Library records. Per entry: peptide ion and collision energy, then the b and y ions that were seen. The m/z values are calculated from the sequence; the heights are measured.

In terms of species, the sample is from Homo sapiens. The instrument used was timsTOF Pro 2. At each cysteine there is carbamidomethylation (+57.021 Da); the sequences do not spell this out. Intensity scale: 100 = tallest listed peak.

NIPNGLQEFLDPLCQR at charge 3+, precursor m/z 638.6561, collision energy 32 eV
337.176; 64 [y5^2+],
394.690; 48 [y6^2+],
463.208; 31 [y3],
496.251; 4 [b5],
576.292; 39 [y4],
673.345; 100 [y5],
737.394; 46 [b7],
738.369; 31 [y12^2+],
788.372; 30 [y6],
843.917; 46 [y14^2+],
866.437; 31 [b8],
900.459; 17 [y15^2+],
901.456; 32 [y7],
1013.505; 32 [b9],
1048.524; 21 [y8],
1177.567; 33 [y9],
1241.616; 25 [b11]

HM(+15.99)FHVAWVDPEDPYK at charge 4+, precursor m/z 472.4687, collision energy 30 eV
285.118; 45 [b4^2+],
310.176; 55 [y2],
334.652; 43 [b5^2+],
370.171; 46 [b6^2+],
407.229; 100 [y3],
432.170; 59 [b3],
463.211; 43 [b7^2+],
522.256; 27 [y4],
569.229; 78 [b4],
651.298; 30 [y5],
668.297; 43 [b5],
739.334; 33 [b6],
748.351; 39 [y6],
863.378; 50 [y7],
1024.482; 21 [b8],
1139.509; 30 [b9]

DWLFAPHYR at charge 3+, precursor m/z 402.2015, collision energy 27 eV
286.651; 60 [y4^2+],
302.114; 15 [b2],
338.182; 74 [y2],
475.241; 57 [y3],
572.294; 68 [y4],
643.331; 100 [y5],
790.399; 39 [y6],
903.484; 38 [y7]

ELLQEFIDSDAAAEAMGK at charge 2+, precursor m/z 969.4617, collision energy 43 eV
335.175; 62 [y3],
356.218; 74 [b3],
406.212; 42 [y4],
484.277; 74 [b4],
535.254; 11 [y5],
606.292; 83 [y6],
613.319; 35 [b5],
677.329; 100 [y7],
748.366; 67 [y8],
760.388; 33 [b6],
863.393; 15 [y9],
873.472; 79 [b7],
950.425; 24 [y10],
1065.452; 45 [y11],
1178.536; 33 [y12],
1190.558; 65 [b10],
1454.647; 34 [y14]

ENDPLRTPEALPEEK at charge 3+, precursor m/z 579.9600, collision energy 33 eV
244.093; 41 [b2],
462.233; 45 [b8^2+],
502.251; 100 [y4],
507.261; 47 [y9^2+],
615.335; 15 [y5],
686.372; 27 [y6],
690.380; 66 [y12^2+],
747.894; 57 [y13^2+],
815.415; 20 [y7],
912.467; 24 [y8],
1013.515; 19 [y9]

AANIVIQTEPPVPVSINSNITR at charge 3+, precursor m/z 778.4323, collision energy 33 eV
370.208; 65 [b4],
469.277; 72 [b5],
550.807; 79 [y10^2+],
582.361; 45 [b6],
590.326; 67 [y5],
697.394; 100 [y13^2+],
704.369; 39 [y6],
710.420; 75 [b7],
811.467; 30 [b8],
876.468; 37 [y16^2+],
904.485; 29 [y8],
940.510; 51 [b9],
1003.553; 54 [y9],
1039.086; 63 [y19^2+],
1100.606; 38 [y10],
1233.684; 36 [b12],
1393.780; 61 [y13]

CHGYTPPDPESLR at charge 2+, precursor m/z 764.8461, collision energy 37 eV
298.097; 88 [b2],
601.330; 48 [y5],
619.229; 100 [b5],
910.463; 49 [y8],
928.362; 51 [b8],
1011.511; 51 [y9],
1231.595; 49 [y11]

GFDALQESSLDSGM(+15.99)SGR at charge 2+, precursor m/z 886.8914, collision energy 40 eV
319.172; 38 [y3],
320.124; 100 [b3],
391.161; 49 [b4],
466.208; 44 [y4],
504.245; 91 [b5],
523.229; 40 [y5],
610.261; 50 [y6],
632.304; 24 [b6],
725.288; 30 [y7],
761.346; 43 [b7],
838.372; 46 [y8],
848.378; 32 [b8],
925.404; 26 [y9],
935.411; 18 [b9],
1012.436; 49 [y10],
1048.495; 31 [b10],
1141.479; 41 [y11],
1163.521; 45 [b11],
1269.538; 22 [y12],
1382.622; 31 [y13],
1453.659; 14 [y14],
1454.610; 8 [b14]

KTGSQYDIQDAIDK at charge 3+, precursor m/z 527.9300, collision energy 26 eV
390.680; 94 [b7^2+],
446.261; 51 [y4],
502.262; 52 [b5],
561.288; 100 [y5],
665.325; 40 [b6],
689.346; 50 [y6],
780.352; 44 [b7],
893.436; 47 [b8],
917.457; 74 [y8],
1080.521; 58 [y9],
1207.559; 84 [b11]

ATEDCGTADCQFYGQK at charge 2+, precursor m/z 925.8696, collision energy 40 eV
495.256; 66 [y4],
642.325; 100 [y5],
770.383; 84 [y6],
921.325; 42 [b9],
1116.478; 52 [y9],
1274.547; 91 [y11]